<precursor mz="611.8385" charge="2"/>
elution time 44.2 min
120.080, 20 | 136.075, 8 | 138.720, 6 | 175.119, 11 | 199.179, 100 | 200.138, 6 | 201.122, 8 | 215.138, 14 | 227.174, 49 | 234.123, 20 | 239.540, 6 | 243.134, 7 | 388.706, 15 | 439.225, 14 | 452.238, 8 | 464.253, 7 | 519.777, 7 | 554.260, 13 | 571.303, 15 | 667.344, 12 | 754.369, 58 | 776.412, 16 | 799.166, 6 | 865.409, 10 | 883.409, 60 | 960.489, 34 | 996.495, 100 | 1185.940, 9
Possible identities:
* LILESIDTYR [confident, 99%]
PTMs: none | Chemical formula: C55H91N13O18 | Calculated mass: 1221.6605 Da | Error: +1.6 ppm | Matched intensity: 73% | Cleavages seen: 7 of 9 | Protein: REST corepressor rcor-1 (rcor-1, Q95Y41) | Position in protein: 546-555 | Species: Caenorhabditis elegans | Observed mass: 1221.662 Da | Residues whose order the peaks leave open: T8-Y9
Fragment ions: 136.075 Imm-Y, 175.119 y1, 199.179 a2, 201.122 int. SI, 215.138 int. LE-CO, 227.174 b2, 243.134 int. LE, 439.225 y3, 554.260 y4, 667.344 y5, 754.369 y6, 865.409 y7-H2O, 883.409 y7, 996.495 y8

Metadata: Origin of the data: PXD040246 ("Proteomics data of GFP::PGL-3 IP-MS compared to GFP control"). The specimen is from Caenorhabditis elegans. The sample: material: embryos; treatment: heat stress (26 °C); extract: GFP-Trap immunoprecipitation. Proteolysis was carried out with trypsin. Precursors were fragmented using HCD; instrument: Orbitrap Exploris 480.